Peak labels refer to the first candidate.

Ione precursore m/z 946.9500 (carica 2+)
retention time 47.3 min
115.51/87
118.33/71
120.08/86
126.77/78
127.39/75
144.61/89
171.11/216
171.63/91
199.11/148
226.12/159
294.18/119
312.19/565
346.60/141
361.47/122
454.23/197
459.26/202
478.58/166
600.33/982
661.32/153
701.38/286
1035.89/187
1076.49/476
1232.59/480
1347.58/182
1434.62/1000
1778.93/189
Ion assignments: 600.33 y5, 701.38 y6 +T, 1076.49 y9 +EMD, 1232.59 y11 +GV, 1434.62 y13 +SD, 199.11 b2 +TP, 312.19 b3 +L, 459.26 b4 +F, 661.32 b6 +SD, 294.18 b3-18, 171.11 a2, 226.12 int PQ, 454.23 int PQLD, 120.08 imm(F)
Proposed sequence: TPLFSDGVEMDTPQLDK
Confidence in the match: 0.90
Modified residues: none
Formula: C82H129N19O30S
Theoretical neutral mass: 1891.8873 Da
Precursor mass error: -1.0 ppm
Share of listed intensity explained: 77%
Backbone bonds with an ion: 7 of 16
From protein: Probable E3 ubiquitin-protein ligase HERC1 (HERC1, Q15751)
Protein positions: 1175-1191
Observed mass: 1891.885 Da

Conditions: The sample was obtained from Homo sapiens. Cleavage enzyme: trypsin. The peptide ions were fragmented by HCD.